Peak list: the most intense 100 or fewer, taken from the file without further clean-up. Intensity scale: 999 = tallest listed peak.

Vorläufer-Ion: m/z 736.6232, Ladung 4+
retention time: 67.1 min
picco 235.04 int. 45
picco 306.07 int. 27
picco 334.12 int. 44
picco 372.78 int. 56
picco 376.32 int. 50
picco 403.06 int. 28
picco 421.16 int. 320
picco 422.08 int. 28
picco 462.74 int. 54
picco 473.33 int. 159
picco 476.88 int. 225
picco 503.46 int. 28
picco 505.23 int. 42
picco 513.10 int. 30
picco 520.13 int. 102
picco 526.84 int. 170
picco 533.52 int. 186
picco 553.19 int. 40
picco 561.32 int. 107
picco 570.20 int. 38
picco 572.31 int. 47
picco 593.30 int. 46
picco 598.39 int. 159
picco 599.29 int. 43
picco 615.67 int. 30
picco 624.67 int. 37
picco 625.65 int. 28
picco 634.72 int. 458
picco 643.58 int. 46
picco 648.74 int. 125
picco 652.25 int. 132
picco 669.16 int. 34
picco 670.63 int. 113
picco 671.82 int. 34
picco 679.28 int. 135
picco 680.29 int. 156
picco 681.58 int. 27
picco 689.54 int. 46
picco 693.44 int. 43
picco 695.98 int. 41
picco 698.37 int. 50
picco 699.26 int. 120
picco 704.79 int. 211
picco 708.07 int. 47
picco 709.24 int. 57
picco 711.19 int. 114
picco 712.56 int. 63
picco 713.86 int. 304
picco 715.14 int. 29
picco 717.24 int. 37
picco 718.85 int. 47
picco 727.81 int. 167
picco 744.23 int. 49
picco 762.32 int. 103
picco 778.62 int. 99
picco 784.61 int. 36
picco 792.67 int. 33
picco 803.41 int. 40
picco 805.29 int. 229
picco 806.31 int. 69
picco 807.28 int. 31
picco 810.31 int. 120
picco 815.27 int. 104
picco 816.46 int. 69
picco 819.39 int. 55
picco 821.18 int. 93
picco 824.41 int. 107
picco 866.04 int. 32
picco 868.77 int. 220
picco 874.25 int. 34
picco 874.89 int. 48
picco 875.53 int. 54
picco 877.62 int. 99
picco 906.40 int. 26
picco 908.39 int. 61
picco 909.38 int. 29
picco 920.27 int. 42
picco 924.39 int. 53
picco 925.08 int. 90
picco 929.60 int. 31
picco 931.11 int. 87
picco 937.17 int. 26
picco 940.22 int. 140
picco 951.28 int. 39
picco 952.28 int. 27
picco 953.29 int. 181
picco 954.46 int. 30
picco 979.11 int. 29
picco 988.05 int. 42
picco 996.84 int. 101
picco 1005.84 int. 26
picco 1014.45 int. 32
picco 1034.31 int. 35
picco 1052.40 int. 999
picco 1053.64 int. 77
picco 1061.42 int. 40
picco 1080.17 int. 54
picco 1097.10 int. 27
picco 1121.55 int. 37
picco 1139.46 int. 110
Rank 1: [+229.1629]-DASLQAHLMVQC[+57.0215]LGFHTPDC[+57.0215]GK[+229.1629]
How sure: very high
Modifications: a TMT 6/10/11-plex tag on the N-terminus, carbamidomethylation on C12, carbamidomethylation on C20 and a TMT 6/10/11-plex tag on K22
Precursor mass error: +1.0 ppm
Explained intensity: 25%
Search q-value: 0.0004
Taxon: Mus musculus
Neutral mass: 2942.464 Da
Fragment assignments: 376.32 is y_1, 476.88 is b_7²⁺, 533.52 is b_8²⁺, 593.30 is y_3, 598.39 is b_4-H2O, 599.29 is b_4-H2O iso1, 648.74 is b_10²⁺, 680.29 is b_16³⁺, 713.86 is b_17³⁺, 805.29 is y_5, 806.31 is y_5 iso1, 815.27 is b_6, 816.46 is b_6 iso1, 877.62 is b_14²⁺, 906.40 is y_6, 931.11 is y_14-H2O²⁺, 940.22 is y_14²⁺, 996.84 is y_15²⁺

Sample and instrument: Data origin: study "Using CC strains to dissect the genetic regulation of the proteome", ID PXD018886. The sample was sourced from Mus musculus. Recorded for this sample: material: liver; strain: Collaborative Cross inbred strains (mixed); mixed: 10 Collaborative Cross mice of both sexes plus pooled reference channel. The enzyme used for digestion was trypsin. Fragmentation by CID; spectra measured on Orbitrap Fusion Lumos. Fragment tolerance: 0.5 m/z.